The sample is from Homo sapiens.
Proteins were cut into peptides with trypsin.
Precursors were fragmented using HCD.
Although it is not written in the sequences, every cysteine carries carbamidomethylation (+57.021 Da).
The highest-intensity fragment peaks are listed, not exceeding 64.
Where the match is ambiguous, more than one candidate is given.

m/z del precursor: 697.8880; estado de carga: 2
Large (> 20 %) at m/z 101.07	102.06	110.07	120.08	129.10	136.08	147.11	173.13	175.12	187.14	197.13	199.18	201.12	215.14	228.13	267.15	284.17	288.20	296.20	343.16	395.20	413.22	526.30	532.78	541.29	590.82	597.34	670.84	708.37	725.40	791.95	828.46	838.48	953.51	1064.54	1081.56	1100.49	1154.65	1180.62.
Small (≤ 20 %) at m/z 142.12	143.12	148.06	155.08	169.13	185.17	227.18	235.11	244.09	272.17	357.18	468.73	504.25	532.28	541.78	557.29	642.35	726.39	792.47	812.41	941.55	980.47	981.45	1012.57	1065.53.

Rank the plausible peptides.
* LTVQDIQALEHK, probability 99%

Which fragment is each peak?
953.51,y(8)
215.14,b(2)
1081.56,y(9)
129.10,y(1)-H2O
296.20,b(3)-H2O
197.13,b(2)-H2O
187.14,a(2)
284.17,y(2)
110.07,imm(H)
173.13,internal TV-CO
1064.54,y(9)-NH3
590.82,y(10)(2+)
228.13,internal VQ
725.40,y(6)
597.34,y(5)
838.48,y(7)
101.07,imm(Q)
532.78,y(9)-NH3(2+)
541.29,y(9)(2+)
413.22,y(3)
343.16,internal VQD
147.11,y(1)
201.12,internal TV
1180.62,y(10)
267.15,y(2)-NH3
526.30,y(4)
395.20,y(3)-H2O
102.06,imm(E)
708.37,y(6)-NH3
532.28,y(9)-H2O(2+)
357.18,internal QDI
244.09,internal QD
557.29,b(5)

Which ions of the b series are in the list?
b2 and b5.

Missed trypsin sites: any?
No.

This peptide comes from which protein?
Peroxisome assembly protein 12 (PEX12, O00623), residues 203 to 214.